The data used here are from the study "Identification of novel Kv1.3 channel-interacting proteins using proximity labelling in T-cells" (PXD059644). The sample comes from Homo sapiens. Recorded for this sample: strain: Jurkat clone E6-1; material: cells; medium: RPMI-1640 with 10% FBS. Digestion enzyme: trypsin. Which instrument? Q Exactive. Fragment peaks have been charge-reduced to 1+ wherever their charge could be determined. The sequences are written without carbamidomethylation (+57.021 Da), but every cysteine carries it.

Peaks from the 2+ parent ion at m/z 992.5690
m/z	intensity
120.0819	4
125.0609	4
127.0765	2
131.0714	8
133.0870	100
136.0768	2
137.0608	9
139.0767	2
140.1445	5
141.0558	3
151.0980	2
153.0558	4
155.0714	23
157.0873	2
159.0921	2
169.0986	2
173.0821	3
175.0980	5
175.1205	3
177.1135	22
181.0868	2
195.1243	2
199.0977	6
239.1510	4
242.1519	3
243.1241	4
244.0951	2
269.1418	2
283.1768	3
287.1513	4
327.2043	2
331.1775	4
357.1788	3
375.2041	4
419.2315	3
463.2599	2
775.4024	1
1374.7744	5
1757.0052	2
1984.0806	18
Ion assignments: 175.1205 y1, 775.4024 y7, 1374.7744 y12, 1757.0052 y16, 136.0768 Y immonium
Top hit: QVPALTPLYLLSAAEEIR (30%) or IRIAAEGINGTVGGSKLATR (10%)
Precursor neutral mass: 1983.123 Da